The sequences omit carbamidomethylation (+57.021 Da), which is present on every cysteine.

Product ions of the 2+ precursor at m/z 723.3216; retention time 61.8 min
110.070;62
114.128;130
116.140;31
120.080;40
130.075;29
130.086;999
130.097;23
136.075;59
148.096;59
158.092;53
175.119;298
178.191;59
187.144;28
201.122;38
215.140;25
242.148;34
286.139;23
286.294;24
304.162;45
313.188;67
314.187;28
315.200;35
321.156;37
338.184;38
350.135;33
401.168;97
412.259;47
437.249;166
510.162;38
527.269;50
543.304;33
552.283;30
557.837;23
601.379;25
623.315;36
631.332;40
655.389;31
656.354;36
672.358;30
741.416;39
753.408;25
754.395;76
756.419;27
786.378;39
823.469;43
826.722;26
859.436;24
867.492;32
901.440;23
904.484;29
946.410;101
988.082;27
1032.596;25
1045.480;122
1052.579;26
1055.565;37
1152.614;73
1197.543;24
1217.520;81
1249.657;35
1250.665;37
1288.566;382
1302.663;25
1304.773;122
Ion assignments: y1 175.119; y2 338.184; y3 437.249; y4 552.283; y5 623.315; y6 786.378; y7 946.410; y8 1045.480; y10 1217.520; y11 1288.566; b3 286.139; b4 401.168; y1-NH3 158.092; y2-NH3 321.156; a1 130.086; a2 201.122; internal YAD 350.135; internal CYAD 510.162; immonium Y 136.075
ID: [Dimethyl]-EAGDVCYADVYR [probable, 90%]
Mods: dimethylation on the N-terminus
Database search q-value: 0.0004
Protein: Serine/arginine-rich splicing factor 1 (Srsf1, Q6PDM2)
Location: 143-154
Species: Mus musculus
Order not shown by the fragments: none

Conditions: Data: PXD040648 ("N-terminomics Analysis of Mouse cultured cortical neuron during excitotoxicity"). The sample was prepared from Mus musculus. Sample conditions: strain: C57BL/6; material: primary cortical neurons (embryonic, 7 days in vitro); medium: neurobasal medium with B27; extract: N-terminal peptide enrichment (TAILS); fraction: fraction 2. The peptides come from proteins digested with trypsin. Note that the data were acquired on LTQ Orbitrap with HCD fragmentation.